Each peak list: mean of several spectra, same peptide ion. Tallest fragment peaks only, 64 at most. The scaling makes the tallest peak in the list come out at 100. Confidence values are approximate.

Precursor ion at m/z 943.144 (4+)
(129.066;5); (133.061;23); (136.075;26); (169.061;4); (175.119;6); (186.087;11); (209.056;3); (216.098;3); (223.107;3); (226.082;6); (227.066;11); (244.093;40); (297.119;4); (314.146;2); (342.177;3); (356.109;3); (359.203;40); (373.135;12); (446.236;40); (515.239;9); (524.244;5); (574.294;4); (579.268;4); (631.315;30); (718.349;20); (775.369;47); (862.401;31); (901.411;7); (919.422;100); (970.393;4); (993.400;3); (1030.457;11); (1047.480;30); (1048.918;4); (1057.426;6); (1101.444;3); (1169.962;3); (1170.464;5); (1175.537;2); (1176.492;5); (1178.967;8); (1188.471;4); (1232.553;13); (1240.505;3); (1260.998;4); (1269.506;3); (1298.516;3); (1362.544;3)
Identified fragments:
175.119 → y1
359.203 → y3
446.236 → y4
574.294 → y5
631.315 → y6
718.349 → y7
775.369 → y8
862.401 → y9
919.422 → y10
1047.480 → y11
524.244 → y11++
1175.537 → y12
1232.553 → y13
244.093 → b2
373.135 → b3
993.400 → b21++
1057.426 → b22++
1269.506 → b26++
342.177 → y3-NH3
901.411 → y10-H2O
1030.457 → y11-NH3
515.239 → y11-H2O++
579.268 → y12-H2O++
226.082 → b2-H2O
227.066 → b2-NH3
356.109 → b3-NH3
1048.918 → b22-NH3++
1178.967 → b25-H2O++
1260.998 → b26-NH3++
216.098 → a2
186.087 → GQ internal
314.146 → GQQ internal
136.075 → imm Y
Likeliest peptide: DQEGSSTGQSSSHGQHGSGSSQSSSYGQQGSGSGQSPSR, good
Formula: C143H221N53O68; Explained intensity: 88%; Protein's organism: Homo sapiens; Residues the ladder does not order: D1-Q2, G4-S21, S23-Y26, P37-S38

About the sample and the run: The sample analysed here came from Homo sapiens. Fragmented by HCD.